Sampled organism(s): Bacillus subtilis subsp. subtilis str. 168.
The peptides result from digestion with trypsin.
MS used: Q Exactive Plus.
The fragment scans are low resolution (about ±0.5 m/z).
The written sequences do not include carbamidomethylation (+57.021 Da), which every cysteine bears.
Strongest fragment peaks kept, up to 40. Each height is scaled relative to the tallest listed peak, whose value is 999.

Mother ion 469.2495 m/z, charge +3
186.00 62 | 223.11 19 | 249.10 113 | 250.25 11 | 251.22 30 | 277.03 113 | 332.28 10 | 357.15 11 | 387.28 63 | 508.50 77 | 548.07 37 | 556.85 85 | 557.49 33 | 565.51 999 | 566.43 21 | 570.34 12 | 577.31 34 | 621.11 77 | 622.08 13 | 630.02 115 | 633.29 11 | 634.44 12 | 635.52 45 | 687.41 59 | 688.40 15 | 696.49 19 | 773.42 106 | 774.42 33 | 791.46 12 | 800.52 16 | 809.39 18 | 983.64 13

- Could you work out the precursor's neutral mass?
  The neutral mass is 1404.727 Da, from (m/z − 1.00728) × 3.

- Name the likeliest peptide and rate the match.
  1. FENGGKPVTSLEK | 99%

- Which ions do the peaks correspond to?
  565.51 y(11)^2
630.02 y(12)^2
249.10 a(2)
277.03 b(2)
773.42 y(7)
556.85 b(11)-H2O^2 or y(11)-NH3^2
508.50 y(10)^2
387.28 y(7)^2
577.31 y(5)
774.42 y(7) isotope
633.29 b(6)